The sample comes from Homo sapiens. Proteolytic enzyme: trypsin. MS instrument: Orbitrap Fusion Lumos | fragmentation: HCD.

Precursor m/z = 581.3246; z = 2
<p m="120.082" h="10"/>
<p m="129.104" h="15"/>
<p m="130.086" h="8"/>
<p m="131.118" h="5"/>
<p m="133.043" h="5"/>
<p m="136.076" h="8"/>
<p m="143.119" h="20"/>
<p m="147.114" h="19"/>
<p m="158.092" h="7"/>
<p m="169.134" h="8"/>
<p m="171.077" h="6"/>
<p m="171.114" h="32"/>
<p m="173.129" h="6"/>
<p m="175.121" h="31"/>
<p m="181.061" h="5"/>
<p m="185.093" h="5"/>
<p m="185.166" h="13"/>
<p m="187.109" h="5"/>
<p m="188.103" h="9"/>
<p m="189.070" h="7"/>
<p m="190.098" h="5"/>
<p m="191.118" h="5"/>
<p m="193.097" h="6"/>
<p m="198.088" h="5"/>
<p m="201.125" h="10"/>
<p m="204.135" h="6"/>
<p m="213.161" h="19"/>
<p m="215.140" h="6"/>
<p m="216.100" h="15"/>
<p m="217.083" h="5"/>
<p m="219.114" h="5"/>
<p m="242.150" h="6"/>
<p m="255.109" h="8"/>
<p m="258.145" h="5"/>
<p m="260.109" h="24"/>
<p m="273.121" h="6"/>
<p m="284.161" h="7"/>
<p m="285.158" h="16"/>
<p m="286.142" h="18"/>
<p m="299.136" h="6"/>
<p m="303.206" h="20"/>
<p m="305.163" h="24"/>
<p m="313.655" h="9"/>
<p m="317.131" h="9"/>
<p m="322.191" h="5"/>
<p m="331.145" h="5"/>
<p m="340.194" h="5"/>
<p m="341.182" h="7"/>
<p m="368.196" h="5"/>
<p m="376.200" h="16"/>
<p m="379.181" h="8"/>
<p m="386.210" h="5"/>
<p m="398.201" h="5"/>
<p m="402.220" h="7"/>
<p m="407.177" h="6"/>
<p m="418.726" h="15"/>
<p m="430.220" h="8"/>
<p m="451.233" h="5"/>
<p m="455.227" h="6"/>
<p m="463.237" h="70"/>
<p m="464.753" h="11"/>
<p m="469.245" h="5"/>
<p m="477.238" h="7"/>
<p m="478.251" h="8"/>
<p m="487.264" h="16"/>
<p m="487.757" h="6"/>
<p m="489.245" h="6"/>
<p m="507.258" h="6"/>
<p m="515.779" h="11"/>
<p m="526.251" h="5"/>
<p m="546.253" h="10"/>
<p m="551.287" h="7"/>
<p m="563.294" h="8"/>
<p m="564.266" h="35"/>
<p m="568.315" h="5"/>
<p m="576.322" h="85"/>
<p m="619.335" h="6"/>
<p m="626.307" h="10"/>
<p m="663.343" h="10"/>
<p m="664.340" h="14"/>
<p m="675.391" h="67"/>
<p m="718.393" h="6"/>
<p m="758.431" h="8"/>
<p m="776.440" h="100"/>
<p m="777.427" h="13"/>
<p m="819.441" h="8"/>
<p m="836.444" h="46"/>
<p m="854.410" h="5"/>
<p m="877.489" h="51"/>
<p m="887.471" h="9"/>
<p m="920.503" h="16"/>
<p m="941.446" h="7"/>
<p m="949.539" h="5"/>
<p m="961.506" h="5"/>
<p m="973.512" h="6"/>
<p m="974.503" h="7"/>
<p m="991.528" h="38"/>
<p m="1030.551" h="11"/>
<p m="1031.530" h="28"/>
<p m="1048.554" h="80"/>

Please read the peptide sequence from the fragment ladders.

The 2+ precursor at m/z 581.3246 corresponds to a neutral mass of 1160.635 Da.

y series | from C-terminus | start H2O + H+ (19.018):
y1 147.114: +128.096 = K
y ion 303.206: +156.092 = a gap, perhaps R, or G + V
y ion 463.237: +160.031 = C(+57.02)
y ion 576.322: +113.085 = L/I
y ion 675.391: +99.069 = V
y ion 776.440: +101.049 = T
y ion 877.489: +101.049 = T
y ion 991.528: +114.039 = N
y ion 1048.554: +57.026 = G
Step from the last y ion to MH+: 113.09 = L/I

The b series is read from the N-terminus and starts from a proton (1.007):
b2 171.114: +170.107 = a gap, perhaps A + V, or G + L/I
b3 285.158: +114.044 = N
b4 386.210: +101.052 = T

These steps get as far as LGNTTVLC[Carbamidomethyl][156.092]K, leaving the gaps open. L is written for L/I.

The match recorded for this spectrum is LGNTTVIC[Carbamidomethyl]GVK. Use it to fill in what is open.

The gap of 156.092 is GV, calculated 156.090.
The peptide's calculated mass is 1160.622 Da.

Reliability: 0.99
Marked peaks: 129.104 y1-H2O; 130.086 y1-NH3; 133.043 imm. C(cam); 143.119 a2; 147.114 y1; 171.114 b2; 173.129 TV-CO internal; 185.166 VI-CO internal; 188.103 NT-CO internal; 198.088 NT-H2O internal; 201.125 TV internal; 213.161 VI internal; 216.100 NT internal; 255.109 GNT-H2O internal; 273.121 GNT internal; 285.158 b3; 303.206 y3; 317.131 C[Carbamidomethyl]GV internal; 331.145 IC[Carbamidomethyl]G internal; 368.196 b4-H2O; 386.210 b4; 463.237 y4; 469.245 b5-H2O; 487.264 y9-H2O 2+; 487.757 y9-NH3 2+; 515.779 y10-H2O 2+; 568.315 b6-H2O; 576.322 y5; 675.391 y6; 758.431 y7-H2O; 776.440 y7; 877.489 y8; 974.503 y9-NH3; 991.528 y9; 1030.551 y10-H2O; 1031.530 y10-NH3; 1048.554 y10